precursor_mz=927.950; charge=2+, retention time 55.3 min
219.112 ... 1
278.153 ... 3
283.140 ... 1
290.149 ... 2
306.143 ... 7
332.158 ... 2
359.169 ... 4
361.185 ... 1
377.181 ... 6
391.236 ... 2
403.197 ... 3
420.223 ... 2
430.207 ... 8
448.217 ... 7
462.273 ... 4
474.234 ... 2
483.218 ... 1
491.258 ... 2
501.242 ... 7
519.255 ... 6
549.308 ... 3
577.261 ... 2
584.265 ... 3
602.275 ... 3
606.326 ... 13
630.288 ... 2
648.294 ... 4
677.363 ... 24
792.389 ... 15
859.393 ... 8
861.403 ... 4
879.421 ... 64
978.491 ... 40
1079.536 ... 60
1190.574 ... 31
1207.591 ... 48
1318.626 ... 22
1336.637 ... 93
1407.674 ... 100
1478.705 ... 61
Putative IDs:
- SAFAAAEQTVSN(+0.98)AGSAIMK: 99%
Chemical formula: C78H127N21O29S; Matched intensity: 98%; Bond coverage: 15 of 18; Neutral mass: 1853.885 Da; Order taken from the database: S1-F3, M18-K19
Annotation:
278.153	y2
391.236	y3
462.273	y4
549.308	y5
606.326	y6
677.363	y7
792.389	y8
879.421	y9
978.491	y10
1079.536	y11
1207.591	y12
1336.637	y13
1407.674	y14
1478.705	y15
306.143	b3
377.181	b4
448.217	b5
519.255	b6
648.294	b7
861.403	y9-H2O
1190.574	y12-NH3
1318.626	y13-H2O
359.169	b4-H2O
430.207	b5-H2O
501.242	b6-H2O
630.288	b7-H2O
859.393	b9-H2O
420.223	a5
491.258	a6
219.112	internal-AF
290.149	internal-AFA
361.185	internal-AFAA
403.197	internal-SAIM

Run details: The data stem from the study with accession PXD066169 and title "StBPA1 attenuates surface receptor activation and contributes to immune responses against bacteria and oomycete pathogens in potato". Organism: Solanum tuberosum. Digestion of the proteins employed trypsin. MS/MS acquired on Q Exactive.